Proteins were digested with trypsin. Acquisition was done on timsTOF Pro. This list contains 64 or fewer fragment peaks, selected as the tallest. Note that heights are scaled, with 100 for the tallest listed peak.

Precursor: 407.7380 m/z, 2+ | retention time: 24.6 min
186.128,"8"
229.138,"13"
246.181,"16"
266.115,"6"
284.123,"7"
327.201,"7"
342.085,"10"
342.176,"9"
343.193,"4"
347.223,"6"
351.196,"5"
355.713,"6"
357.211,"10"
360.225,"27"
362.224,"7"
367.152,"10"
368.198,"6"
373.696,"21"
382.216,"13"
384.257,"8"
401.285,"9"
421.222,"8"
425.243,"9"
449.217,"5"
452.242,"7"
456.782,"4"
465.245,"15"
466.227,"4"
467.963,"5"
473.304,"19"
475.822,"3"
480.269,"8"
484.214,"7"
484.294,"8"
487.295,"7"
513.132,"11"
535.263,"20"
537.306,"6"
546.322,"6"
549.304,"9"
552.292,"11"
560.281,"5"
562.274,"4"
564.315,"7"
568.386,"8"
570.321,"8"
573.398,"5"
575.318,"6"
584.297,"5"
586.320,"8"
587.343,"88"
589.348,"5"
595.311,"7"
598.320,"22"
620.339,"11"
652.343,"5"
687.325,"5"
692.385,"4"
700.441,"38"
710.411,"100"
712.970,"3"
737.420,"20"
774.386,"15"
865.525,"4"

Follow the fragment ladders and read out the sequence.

With m/z 407.7380 and charge 2+, the precursor has a neutral mass of 813.461 Da.

y ions: C-terminus first, starting mass water plus a proton (19.018):
y2 246.181: +227.163 = perhaps K + V (order unknown)
y3 360.225: +114.044 = N
y4 473.304: +113.079 = L/I
y5 587.343: +114.039 = N
y6 700.441: +113.098 = L/I
End of the y ladder to MH+: 114.03 = N

The steps fix NLNLN(227.163 Da), where a mass stands for residues that they leave open. Mass does not tell L from I, so L stands for either.

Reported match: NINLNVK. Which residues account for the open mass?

- VK: calculated 227.163, observed 227.163
Calculated mass 813.471 Da; observed 813.461 Da.

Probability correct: 99%
Peaks accounted for: {"y(2)": 246.181, "internal LNV": 327.201, "b(3)": 342.176, "y(3)-NH3": 343.193, "y(3)": 360.225, "y(4)": 473.304, "y(5)-NH3": 570.321, "y(5)": 587.343, "y(6)": 700.441}